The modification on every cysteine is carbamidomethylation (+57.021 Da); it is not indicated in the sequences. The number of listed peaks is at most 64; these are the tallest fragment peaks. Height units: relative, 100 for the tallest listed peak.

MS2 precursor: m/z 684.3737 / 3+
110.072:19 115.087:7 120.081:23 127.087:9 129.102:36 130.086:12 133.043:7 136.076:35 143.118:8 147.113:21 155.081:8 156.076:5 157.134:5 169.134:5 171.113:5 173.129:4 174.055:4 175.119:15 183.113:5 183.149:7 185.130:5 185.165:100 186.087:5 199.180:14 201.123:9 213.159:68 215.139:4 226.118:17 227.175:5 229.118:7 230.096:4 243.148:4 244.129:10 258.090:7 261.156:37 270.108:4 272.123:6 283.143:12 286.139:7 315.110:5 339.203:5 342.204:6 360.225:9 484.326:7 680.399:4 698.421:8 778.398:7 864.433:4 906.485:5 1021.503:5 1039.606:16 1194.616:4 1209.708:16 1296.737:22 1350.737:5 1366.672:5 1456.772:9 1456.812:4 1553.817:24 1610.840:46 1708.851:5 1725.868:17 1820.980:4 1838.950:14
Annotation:
185.165  a2+
213.159  b2+
1610.840  y15+
261.156  y2+
129.102  y1-H2O+
1553.817  y14+
1296.737  y12+
147.113  y1+
1725.868  y16+
226.118  PQ internal
1209.708  y11+
1039.606  y9+
199.180  LL-CO internal
1838.950  y17+
130.086  y1-NH3+
244.129  y2-NH3+
1456.772  y13+
201.123  LD-CO internal
360.225  y3+
127.087  GP-CO internal
155.081  GP internal
698.421  y6+
143.118  GL-CO internal
229.118  LD internal
286.139  LDG internal
133.043  immonium C(cam)
258.090  PC internal
342.204  LLD internal
315.110  GPC internal
186.087  GQ internal
171.113  GL internal
227.175  LL internal
1708.851  y16-NH3+
339.203  PQL internal
270.108  DGP internal
230.096  PC-CO internal
Best match: VLLDGPCSGLGQRPQLVNK
Estimated probability: 0.99
Other candidates: none found
Formula: C88H151N27O27S
Calculated mass: 2050.0993 Da
Error: -0.0 ppm
Explained intensity: 73%
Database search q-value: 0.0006
Measured neutral mass: 2050.099 Da
Residues the ladder does not order: V1-L2, G9-L10, G11-R13, P14-L16

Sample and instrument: The study covers Spodoptera frugiperda and Trichoplusia ni. Recorded for this sample: strain: Sf21; material: cells; extract: tryptic peptides, high pH reversed-phase prefractionated; method: MaxQuant Andromeda peak list, HCD FTMS. The protein sample was treated with trypsin for digestion. Fragment m/z values are singly charged equivalents where a charge could be assigned, and as recorded otherwise.